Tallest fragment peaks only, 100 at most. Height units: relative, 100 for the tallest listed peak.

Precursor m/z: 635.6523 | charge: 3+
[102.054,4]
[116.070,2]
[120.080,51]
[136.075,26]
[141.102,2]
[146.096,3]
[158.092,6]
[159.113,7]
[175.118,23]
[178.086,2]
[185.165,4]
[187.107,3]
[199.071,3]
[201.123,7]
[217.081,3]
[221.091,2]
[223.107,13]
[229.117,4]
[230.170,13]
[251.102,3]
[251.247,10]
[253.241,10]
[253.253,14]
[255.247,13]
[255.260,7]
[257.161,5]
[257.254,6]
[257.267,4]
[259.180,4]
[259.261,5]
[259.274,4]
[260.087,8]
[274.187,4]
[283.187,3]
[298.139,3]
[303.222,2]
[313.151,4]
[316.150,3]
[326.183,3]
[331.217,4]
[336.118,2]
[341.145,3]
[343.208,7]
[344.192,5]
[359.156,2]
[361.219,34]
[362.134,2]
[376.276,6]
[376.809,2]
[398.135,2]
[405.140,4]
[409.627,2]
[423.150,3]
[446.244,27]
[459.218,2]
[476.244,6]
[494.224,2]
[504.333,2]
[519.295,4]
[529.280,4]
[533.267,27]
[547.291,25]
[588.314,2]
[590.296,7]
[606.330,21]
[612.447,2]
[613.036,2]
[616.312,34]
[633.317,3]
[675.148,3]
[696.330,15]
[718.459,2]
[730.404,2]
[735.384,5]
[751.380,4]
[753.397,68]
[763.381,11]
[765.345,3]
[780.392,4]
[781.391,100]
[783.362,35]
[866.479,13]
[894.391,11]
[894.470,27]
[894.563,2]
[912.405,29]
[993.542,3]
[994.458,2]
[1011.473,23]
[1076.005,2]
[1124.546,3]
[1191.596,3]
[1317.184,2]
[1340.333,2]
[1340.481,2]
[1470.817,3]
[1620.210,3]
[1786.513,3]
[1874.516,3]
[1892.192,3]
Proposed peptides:
* [+229.1629]-TDTSFIVESYGDSVR (prob. 99%)
Modifications: a TMT 6/10/11-plex tag on the N-terminus | Error: -0.8 ppm | Explained intensity: 78% | Bonds covered: 13 of 14 | Protein's organism: Mytilus galloprovincialis
Peak assignments: 781.391 b5 | 753.397 a5 | 120.080 immonium F | 783.362 y7 | 616.312 b4-H2O | 361.219 y3 | 912.405 y8 | 533.267 y5 | 894.470 b6 | 446.244 b2 | 136.075 immonium Y | 547.291 b3 | 175.118 y1 | 1011.473 y9 | 696.330 y6 | 223.107 internal SY-CO | 230.170 cleaved tag | 866.479 a6 | 894.391 y8-H2O | 763.381 b5-H2O | 260.087 internal GDS | 343.208 y3-H2O | 159.113 internal SV-CO | 201.123 internal VE-CO | 476.244 y4 | 158.092 y1-NH3 | 257.161 y2-NH3 | 344.192 y3-NH3 | 229.117 internal VE | 102.054 immonium E | 519.295 a3 | 529.280 b3-H2O | 274.187 y2 | 331.217 b1 | 187.107 internal SV | 316.150 internal VES | 199.071 internal DT-H2O | 1191.596 b9-H2O | 993.542 b7 | 251.102 internal SY | 217.081 internal DT | 423.150 internal SYGD | 1124.546 y10 | 765.345 y7-H2O | 298.139 internal VES-H2O | 336.118 internal YGD | 221.091 internal YG | 459.218 y4-NH3 | 303.222 a1 | 359.156 internal GDSV

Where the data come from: The sample was taken from Mytilus galloprovincialis. Sample conditions: material: oocytes; multiplexed conditions: seawater control, DMSO 1.5 M, ethylene glycol 1.5 M, each cryoprotectant with flash freezing or monitored slow freezing; fraction: 3. For digestion, trypsin was used. Source instrument: LTQ Orbitrap Elite.